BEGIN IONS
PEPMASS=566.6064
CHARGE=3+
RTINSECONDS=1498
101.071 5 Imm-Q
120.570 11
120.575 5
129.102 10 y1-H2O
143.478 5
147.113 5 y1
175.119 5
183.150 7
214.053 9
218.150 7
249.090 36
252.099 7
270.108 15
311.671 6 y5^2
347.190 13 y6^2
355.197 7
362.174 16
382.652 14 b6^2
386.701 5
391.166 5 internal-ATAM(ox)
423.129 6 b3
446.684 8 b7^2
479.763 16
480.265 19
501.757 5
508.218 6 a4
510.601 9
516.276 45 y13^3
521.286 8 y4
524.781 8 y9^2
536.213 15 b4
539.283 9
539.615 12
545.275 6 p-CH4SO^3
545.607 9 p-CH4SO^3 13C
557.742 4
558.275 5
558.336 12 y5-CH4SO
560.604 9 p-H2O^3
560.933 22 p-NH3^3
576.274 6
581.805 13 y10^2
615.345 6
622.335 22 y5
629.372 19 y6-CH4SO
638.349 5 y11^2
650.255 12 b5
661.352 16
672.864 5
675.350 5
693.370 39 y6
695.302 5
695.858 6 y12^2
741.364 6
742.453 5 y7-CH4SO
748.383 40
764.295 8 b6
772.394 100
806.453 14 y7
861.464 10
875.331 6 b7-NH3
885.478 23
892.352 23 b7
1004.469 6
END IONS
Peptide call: C(triox)RDLNNQLATAM(ox)RK (85%)
Chemical formula: C65H116N24O25S2
Theoretical neutral mass: 1696.7985 Da
Precursor error: -0.7 ppm
Bond coverage: 11 of 13
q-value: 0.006
Protein match: Mitotic chromosome and X-chromosome-associated protein mix-1 (mix-1, Q09591)
Residues: 727-740
Taxon: Caenorhabditis elegans
Neutral mass: 1696.797 Da
Stretches of unproven order: A11-R13

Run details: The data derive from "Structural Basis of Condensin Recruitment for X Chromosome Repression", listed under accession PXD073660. The sample was prepared from Caenorhabditis elegans. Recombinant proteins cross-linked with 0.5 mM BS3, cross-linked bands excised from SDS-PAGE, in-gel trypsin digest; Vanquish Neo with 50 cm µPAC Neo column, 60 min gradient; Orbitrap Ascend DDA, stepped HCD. The sample: treatment: BS3 cross-linking; dose: 0.5 mM BS3; extract: in-gel trypsin digest of cross-linked bands. Proteolysis: trypsin. Measurements were performed with Orbitrap Ascend as the instrument.